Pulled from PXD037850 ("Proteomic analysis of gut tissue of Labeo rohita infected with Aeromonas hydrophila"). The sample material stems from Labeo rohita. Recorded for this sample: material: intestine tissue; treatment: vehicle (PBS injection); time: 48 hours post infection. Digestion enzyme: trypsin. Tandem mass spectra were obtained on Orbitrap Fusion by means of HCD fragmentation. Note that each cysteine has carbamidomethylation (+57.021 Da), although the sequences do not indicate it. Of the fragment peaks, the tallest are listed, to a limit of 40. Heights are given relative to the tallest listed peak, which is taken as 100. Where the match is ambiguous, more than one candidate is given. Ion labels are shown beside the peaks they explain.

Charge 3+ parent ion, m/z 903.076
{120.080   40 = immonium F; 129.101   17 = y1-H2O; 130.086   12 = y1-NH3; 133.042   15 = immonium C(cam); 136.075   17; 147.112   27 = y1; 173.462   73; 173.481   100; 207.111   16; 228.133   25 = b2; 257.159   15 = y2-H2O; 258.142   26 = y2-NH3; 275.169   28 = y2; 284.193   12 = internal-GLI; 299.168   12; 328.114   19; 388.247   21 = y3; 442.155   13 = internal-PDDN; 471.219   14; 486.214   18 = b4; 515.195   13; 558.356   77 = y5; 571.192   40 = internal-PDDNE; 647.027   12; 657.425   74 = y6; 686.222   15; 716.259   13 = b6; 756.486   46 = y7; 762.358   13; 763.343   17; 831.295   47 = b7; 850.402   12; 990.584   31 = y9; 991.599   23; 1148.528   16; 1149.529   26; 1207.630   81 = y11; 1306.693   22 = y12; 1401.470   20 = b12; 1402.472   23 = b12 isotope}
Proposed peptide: LNEEDDDPDDNEVGCSFVVGLIQK
Reliability: 99%
Modified residues: only the fixed ones | Theoretical neutral mass: 2706.1967 Da | Intensity explained: 65% | Bonds covered: 13 of 23 | Protein: Calpain-2 catalytic subunit-like protein (ROHU_023425, A0A498N161) | Position in protein: 355-378